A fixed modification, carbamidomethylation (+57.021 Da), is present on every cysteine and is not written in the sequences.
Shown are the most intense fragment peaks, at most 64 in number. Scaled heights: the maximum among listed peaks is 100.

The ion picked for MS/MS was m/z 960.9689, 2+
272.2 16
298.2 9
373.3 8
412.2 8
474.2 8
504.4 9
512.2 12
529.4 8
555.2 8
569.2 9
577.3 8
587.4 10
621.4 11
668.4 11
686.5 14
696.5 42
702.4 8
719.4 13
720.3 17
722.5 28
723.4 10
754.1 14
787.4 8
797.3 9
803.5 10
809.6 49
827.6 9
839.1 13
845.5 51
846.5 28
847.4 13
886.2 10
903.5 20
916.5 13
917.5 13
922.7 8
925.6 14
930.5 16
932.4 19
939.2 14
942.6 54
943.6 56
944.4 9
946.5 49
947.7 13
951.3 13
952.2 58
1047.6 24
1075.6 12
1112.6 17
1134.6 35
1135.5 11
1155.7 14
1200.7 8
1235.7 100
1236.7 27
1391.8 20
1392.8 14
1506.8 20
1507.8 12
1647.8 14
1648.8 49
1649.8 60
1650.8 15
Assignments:
272.2	y2+
298.2	b3-H2O+
373.3	y3+
474.2	y4+
512.2	b5-H2O+
569.2	b6-H2O+
587.4	b6+
621.4	y5+
686.5	b7+
696.5	y13++
722.5	y6+
723.4	y6+ 13C
754.1	y14++
787.4	b8+
803.5	y15++
809.6	y7+
903.5	y17++
946.5	y8+
947.7	y8+ 13C
952.2	prec-H2O++
1047.6	y9+
1112.6	b11+
1134.6	y10+
1135.5	y10+ 13C
1235.7	y11+
1236.7	y11+ 13C
1391.8	y13+
1392.8	y13+ 13C
1506.8	y14+
1507.8	y14+ 13C
1649.8	b16+
1650.8	b16+ 13C
Best hit: DSLVN(deam)GVTSTHSTFTTPR (high)
Modifications: deamidation on N5; Elemental formula: C81H129N23O31; Calculated mass: 1919.9225 Da; Intensity explained: 58%; Neutral mass: 1919.923 Da

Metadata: The sample analysed here came from Cutibacterium granulosum DSM 20700. Digestion: trypsin. For these measurements the instrument was Orbitrap Fusion Lumos and fragmentation was done by CID. Low-resolution MS/MS; allow 0.5 m/z on fragment masses.